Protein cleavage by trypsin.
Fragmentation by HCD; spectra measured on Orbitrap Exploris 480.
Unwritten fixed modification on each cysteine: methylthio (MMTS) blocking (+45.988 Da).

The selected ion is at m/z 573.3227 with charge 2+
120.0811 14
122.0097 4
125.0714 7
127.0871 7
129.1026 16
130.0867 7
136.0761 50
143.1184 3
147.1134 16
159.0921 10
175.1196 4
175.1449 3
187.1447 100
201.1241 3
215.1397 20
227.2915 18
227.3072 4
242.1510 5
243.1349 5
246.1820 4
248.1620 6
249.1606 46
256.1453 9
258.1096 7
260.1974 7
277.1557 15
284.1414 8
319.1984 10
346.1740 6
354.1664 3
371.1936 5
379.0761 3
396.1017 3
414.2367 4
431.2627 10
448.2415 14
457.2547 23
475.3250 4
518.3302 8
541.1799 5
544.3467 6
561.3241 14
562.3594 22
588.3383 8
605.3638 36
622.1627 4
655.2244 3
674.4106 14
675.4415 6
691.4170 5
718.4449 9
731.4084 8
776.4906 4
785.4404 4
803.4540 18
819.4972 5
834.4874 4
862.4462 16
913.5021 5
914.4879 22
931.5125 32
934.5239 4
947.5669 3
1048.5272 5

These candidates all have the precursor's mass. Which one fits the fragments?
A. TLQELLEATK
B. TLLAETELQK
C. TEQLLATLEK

Final answer: A, TLQELLEATK. How many b and y ions match? 9 for A, 3 for B and 3 for C.

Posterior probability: 0.99
What each peak is: 129.1026: y1-H2O | 130.0867: y1-NH3 | 147.1134: y1 | 187.1447: a2 | 215.1397: b2 | 242.1510: int(LQ) | 243.1349: int(EL) | 248.1620: y2 | 258.1096: int(QE) | 319.1984: y3 | 371.1936: int(LQE) | 448.2415: y4 | 457.2547: y8-H2O++ | 561.3241: y5 | 674.4106: y6 | 785.4404: y7-H2O | 803.4540: y7 | 913.5021: y8-H2O | 914.4879: y8-NH3 | 931.5125: y8